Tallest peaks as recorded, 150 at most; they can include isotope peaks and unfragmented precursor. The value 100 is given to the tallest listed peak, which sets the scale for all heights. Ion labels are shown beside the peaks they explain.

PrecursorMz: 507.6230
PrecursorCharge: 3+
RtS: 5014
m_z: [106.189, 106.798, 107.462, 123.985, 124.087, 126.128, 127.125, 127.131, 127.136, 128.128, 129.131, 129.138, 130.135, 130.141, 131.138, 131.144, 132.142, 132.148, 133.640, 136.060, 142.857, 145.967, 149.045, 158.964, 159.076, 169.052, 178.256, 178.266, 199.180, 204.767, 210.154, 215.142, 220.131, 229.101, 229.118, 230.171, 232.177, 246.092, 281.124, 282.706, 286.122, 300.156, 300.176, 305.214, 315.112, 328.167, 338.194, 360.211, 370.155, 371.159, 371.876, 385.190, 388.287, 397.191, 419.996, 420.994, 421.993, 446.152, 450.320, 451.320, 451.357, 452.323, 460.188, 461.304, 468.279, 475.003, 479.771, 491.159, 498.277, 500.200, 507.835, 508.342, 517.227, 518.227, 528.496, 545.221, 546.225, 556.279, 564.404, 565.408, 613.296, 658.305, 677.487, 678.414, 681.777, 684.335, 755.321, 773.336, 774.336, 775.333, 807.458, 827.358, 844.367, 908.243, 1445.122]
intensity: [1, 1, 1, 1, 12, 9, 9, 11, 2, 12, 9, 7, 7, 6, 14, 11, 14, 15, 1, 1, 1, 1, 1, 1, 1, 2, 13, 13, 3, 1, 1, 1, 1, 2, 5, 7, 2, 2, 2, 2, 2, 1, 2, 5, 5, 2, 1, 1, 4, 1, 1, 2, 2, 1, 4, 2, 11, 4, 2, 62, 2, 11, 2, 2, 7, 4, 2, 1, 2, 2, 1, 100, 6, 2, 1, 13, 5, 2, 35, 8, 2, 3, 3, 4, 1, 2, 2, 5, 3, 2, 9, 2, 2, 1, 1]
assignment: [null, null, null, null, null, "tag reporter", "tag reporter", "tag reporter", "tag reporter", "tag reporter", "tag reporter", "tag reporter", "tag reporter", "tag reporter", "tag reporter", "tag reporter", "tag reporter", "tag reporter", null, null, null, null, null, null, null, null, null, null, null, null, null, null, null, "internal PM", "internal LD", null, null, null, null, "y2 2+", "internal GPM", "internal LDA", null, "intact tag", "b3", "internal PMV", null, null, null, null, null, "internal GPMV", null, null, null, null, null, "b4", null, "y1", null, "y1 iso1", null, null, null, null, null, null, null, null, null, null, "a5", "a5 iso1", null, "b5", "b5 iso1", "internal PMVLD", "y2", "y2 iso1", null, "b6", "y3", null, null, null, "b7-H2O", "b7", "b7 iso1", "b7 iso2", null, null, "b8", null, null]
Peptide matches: {"C(cam)GPMVLDALIK(tmtpro)": "secure, 99%"}
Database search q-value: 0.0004
Organism: Mus musculus

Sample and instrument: The specimen is from Mus musculus. Experimental condition: material: heart. Digestion: trypsin. Spectra were acquired by HCD fragmentation; the instrument was Orbitrap Fusion Lumos.